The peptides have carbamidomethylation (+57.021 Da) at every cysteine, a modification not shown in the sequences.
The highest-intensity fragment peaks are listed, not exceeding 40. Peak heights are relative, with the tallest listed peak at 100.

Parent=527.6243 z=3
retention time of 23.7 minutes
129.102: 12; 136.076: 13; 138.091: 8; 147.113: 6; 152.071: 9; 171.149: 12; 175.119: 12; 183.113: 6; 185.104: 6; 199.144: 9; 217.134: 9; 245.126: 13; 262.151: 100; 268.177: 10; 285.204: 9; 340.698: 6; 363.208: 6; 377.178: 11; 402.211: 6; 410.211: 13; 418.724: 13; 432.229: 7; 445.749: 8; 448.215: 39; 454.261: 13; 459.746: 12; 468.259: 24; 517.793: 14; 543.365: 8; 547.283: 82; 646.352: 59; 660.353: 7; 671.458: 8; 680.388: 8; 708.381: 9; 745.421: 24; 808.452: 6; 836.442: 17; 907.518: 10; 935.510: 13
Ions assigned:
  175.119 y1
  262.151 y2
  377.178 y3
  448.215 y4
  547.283 y5
  646.352 y6
  745.421 y7
  285.204 b2
  708.381 b5
  836.442 b6
  418.724 b6++
  935.510 b7
  468.259 b7++
  517.793 b8++
  660.353 b11++
  245.126 y2-NH3
  268.177 b2-NH3
  410.211 b6-NH3++
  459.746 b7-NH3++
  680.388 a5
  808.452 a6
  907.518 a7
  171.149 VV-CO internal
  199.144 VV internal
  136.076 Imm-Y
Best hit: KRP[+15.9949]FYQVVVADSR
Probability correct: 70%
Lower-ranked matches: anything else 30%
Neutral mass: 1579.851 Da

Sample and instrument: Sample conditions: method: data-dependent acquisition. Cleaved with trypsin. The fragments were produced by HCD.